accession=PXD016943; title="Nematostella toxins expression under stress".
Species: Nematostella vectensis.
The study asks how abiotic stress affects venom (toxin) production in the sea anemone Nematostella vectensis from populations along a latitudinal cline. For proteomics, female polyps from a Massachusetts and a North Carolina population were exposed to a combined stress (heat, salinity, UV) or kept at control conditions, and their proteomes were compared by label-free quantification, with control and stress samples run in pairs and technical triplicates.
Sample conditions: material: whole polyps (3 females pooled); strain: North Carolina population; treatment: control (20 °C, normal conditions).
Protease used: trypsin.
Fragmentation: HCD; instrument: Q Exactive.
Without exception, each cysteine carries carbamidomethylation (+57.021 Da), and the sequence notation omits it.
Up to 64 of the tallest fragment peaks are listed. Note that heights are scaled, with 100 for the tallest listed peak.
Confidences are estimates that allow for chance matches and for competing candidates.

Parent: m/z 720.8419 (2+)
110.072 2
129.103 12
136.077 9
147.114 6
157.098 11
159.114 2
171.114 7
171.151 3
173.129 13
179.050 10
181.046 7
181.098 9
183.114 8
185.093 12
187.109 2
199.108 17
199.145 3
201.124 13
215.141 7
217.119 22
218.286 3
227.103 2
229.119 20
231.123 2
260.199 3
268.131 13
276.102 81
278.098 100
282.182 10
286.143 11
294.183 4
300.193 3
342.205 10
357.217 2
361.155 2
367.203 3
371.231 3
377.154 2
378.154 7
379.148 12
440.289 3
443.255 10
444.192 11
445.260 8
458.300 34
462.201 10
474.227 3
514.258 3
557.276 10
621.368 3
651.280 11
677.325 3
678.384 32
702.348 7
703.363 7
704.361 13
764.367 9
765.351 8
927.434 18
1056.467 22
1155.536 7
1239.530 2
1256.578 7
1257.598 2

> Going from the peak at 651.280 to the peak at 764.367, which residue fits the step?
Measured gap 113.087 versus residue mass 113.084: a match to leucine or isoleucine (L/I).

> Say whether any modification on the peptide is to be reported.
Nope.

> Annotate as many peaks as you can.
129.103 (y1-H2O) | 136.077 (immonium Y) | 147.114 (y1) | 157.098 (a2) | 185.093 (b2) | 268.131 (b3-H2O) | 286.143 (b3) | 361.155 (internal-LCS) | 367.203 (b4-H2O) | 474.227 (y4-NH3) | 514.258 (b5) | 651.280 (y5) | 677.325 (b6) | 764.367 (y6) | 927.434 (y7) | 1056.467 (y8) | 1155.536 (y9) | 1256.578 (y10)

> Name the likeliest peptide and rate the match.
SPTVEYLCSQEK (prob. 0.99)

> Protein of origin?
Mo25-like protein (NEMVEDRAFT_v1g185991, A7S5R7), residues 113 to 124.

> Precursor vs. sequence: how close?
The computed m/z is 720.8374; the error is therefore +6.2 ppm.

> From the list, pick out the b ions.
b2, b3, b5 and b6.